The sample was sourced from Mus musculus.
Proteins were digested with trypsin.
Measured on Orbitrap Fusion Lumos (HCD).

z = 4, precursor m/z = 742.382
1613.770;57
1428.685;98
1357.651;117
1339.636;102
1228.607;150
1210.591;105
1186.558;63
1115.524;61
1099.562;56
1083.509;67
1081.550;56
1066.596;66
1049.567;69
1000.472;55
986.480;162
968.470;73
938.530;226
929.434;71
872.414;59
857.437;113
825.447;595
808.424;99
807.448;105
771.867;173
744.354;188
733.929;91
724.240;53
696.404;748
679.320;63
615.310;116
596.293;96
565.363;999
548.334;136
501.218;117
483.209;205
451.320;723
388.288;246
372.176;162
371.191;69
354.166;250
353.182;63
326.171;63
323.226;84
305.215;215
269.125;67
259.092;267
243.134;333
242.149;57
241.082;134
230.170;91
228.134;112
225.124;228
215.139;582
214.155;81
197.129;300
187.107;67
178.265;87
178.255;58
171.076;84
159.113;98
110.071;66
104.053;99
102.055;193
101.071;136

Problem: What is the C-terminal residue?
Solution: Residue: lysine (K).

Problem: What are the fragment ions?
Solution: 451.320 [y1], 565.363 [y2], 696.404 [y3], 825.447 [y4], 938.530 [y5], 1066.596 [y6], 243.134 [b2], 372.176 [b3], 501.218 [b4], 986.480 [b8], 1099.562 [b9], 1228.607 [b10], 1357.651 [b11], 1428.685 [b12], 771.867 [b14²⁺], 1613.770 [b15], 548.334 [y2-NH3], 808.424 [y4-NH3], 1049.567 [y6-NH3], 225.124 [b2-H2O], 354.166 [b3-H2O], 483.209 [b4-H2O], 596.293 [b5-H2O], 968.470 [b8-H2O], 1081.550 [b9-H2O], 1210.591 [b10-H2O], 1339.636 [b11-H2O], 102.055 [a1], 215.139 [a2], 159.113 [SV-CO internal], 187.107 [SV internal], 214.155 [QI-CO internal], 228.134 [VQ internal], 241.082 [EE-H2O internal], 242.149 [QI internal], 259.092 [EE internal], 353.182 [QIE-H2O internal], 371.191 [QIE internal], 101.071 [immonium Q], 104.053 [immonium M], 305.215 [cleaved tag]

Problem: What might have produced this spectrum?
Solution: ELEEISERLEEAGGATSVQIEMNK[TMTpro] (prob. 99%)